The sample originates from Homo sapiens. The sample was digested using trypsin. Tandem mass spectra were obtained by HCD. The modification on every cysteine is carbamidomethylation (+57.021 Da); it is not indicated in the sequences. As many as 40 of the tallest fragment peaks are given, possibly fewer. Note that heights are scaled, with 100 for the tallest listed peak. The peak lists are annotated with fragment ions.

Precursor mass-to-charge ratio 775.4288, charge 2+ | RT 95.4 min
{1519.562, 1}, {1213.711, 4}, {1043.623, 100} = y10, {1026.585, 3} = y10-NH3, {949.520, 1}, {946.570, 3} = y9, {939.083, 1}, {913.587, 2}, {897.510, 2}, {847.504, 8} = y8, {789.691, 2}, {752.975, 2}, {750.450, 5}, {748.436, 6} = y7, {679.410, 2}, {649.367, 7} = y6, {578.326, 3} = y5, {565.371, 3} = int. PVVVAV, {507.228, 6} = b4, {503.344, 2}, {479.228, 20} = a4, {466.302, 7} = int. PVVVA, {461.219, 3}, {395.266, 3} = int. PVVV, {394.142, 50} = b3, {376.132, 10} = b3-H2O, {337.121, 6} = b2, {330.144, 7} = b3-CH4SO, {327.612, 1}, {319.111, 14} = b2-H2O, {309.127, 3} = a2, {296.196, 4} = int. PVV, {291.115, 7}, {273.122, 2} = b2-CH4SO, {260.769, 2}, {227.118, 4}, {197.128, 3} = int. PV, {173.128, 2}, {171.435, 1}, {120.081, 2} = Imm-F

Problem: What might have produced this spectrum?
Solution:
1. (ac)-M(ox)FGIPVVVAVNAFK (prob. 99%)

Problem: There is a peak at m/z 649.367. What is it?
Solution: Ion y6 is the peak at m/z 649.367: the last 6 residues (AVNAFK), charge 1+.